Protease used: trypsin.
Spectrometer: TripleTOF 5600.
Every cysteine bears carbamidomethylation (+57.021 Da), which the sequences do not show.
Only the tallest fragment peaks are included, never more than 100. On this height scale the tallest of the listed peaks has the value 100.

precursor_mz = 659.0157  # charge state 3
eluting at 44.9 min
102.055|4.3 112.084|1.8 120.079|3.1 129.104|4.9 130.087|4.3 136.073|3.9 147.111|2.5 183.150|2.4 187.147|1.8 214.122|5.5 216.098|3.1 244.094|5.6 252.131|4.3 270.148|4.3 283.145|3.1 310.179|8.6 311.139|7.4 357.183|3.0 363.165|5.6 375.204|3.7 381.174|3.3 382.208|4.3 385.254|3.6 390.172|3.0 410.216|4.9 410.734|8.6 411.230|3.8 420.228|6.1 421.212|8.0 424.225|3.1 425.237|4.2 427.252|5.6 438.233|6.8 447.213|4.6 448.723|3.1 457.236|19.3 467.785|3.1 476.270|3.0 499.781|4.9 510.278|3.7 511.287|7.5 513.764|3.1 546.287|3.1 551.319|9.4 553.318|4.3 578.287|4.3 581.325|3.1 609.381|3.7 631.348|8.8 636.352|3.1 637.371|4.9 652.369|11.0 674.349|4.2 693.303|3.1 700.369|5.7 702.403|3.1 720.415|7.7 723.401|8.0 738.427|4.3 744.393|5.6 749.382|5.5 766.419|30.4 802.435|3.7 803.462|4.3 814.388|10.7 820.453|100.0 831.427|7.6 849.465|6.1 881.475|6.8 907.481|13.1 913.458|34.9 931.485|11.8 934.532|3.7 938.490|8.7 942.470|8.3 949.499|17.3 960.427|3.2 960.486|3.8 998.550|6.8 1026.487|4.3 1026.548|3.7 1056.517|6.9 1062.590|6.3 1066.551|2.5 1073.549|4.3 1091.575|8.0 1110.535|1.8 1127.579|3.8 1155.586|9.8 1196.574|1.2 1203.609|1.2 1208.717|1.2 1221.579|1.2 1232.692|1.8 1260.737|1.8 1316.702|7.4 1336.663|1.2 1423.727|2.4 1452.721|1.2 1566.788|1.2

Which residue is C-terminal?
Lysine, symbol K.

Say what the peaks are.
y1 (147.11); y2 (310.18); y3 (438.23); y4 (551.32); y5 (652.37); y6 (723.40); y7 (820.45); y7++ (410.73); y8 (949.50); y9 (1062.59); y15++ (881.48); y16++ (938.49); b2 (214.12); b6 (637.37); b7 (766.42); b8 (913.46); b8++ (457.24); b9 (1026.55); b9++ (513.76); b10 (1155.59); b10++ (578.29); y1-H2O (129.10); y1-NH3 (130.09); y3-H2O (420.23); y3-NH3 (421.21); y7-H2O (802.44); y8-H2O (931.49); y15-CH4SO++ (849.47); b4-NH3 (410.22); b7-NH3 (749.38); b7-NH3++ (375.20); b8-NH3++ (448.72); a6 (609.38); a7 (738.43); a9 (998.55); int PAT (270.15); int LEM[Oxidation] (390.17); int PATLQ (511.29); int PATLQY (674.35); imm(E) (102.06); imm(Y) (136.07)

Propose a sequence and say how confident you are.
1. VNGRPLEM[Oxidation]IEPATLQYK 0.99

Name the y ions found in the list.
y1, y2, y3, y4, y5, y6, y7, y8, y9, y15 and y16.

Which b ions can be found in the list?
b2, b6, b7, b8, b9 and b10.